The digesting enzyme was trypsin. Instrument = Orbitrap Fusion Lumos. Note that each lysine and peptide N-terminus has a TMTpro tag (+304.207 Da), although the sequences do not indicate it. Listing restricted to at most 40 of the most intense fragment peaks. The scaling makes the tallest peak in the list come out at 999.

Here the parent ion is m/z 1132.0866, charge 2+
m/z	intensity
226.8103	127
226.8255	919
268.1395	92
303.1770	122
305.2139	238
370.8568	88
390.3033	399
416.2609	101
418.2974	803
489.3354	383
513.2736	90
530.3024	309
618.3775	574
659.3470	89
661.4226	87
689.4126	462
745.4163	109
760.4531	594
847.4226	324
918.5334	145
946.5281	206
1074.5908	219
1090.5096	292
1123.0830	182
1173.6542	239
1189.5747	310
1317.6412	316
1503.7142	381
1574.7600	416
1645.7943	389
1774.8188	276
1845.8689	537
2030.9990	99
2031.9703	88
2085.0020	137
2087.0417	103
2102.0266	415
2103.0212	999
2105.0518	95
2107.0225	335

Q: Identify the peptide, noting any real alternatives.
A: IAEAAWQVNESTENIGAR
Chance of being right: 99%

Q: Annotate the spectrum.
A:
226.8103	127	?
226.8255	919	?
268.1395	92	?
303.1770	122	y3
305.2139	238	whole tag
370.8568	88	?
390.3033	399	a1
416.2609	101	y4
418.2974	803	b1
489.3354	383	b2
513.2736	90	y5-NH3
530.3024	309	y5
618.3775	574	b3
659.3470	89	y6
661.4226	87	a4
689.4126	462	b4
745.4163	109	?
760.4531	594	b5
847.4226	324	y8
918.5334	145	a6
946.5281	206	b6
1074.5908	219	b7
1090.5096	292	y10
1123.0830	182	p-H2O 2+
1173.6542	239	b8
1189.5747	310	y11
1317.6412	316	y12
1503.7142	381	y13
1574.7600	416	y14
1645.7943	389	y15
1774.8188	276	y16
1845.8689	537	y17
2030.9990	99	?
2031.9703	88	?
2085.0020	137	?
2087.0417	103	?
2102.0266	415	?
2103.0212	999	?
2105.0518	95	?
2107.0225	335	?